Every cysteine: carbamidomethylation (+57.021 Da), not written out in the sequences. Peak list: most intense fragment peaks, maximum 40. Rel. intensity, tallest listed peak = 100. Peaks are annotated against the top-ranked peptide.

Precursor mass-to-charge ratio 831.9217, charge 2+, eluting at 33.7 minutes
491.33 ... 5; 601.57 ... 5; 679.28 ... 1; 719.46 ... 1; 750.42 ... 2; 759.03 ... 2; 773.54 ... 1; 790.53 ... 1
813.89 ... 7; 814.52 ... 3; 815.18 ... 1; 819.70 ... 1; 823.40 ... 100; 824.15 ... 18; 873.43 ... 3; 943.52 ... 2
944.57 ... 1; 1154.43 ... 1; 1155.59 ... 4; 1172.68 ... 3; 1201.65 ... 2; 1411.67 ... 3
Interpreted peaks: y5 491.33; y7 +LD 719.46; y9 +PG 873.43; y12 +TAR 1201.65; y12²⁺ 601.57; b7 790.53; b9 +PG 944.57; b11 +LD 1172.68; b11-NH3 1155.59; precursor-H2O²⁺ 823.40
Proposed peptide: QAFDTARPGLDAMAAK
Confidence in the match: good
Modifications: none
Formula: C71H115N21O23S
Precursor mass error: +5.6 ppm
Backbone bonds with an ion: 4 of 15
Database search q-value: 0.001
Source protein: L-threonate dehydrogenase (pRL120616, Q1M3J8)
Position in protein: 152-167
Residues the ladder does not order: Q1-D4, T5-R7, P8-G9, L10-D11, A12-K16

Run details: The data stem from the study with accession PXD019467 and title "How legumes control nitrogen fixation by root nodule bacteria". The sample material stems from Rhizobium johnstonii 3841. The peptides come from proteins digested with trypsin. The instrument in this experiment was LTQ Orbitrap; ions were fragmented by CID. Fragments were measured at unit resolution, so match them within 0.5 m/z.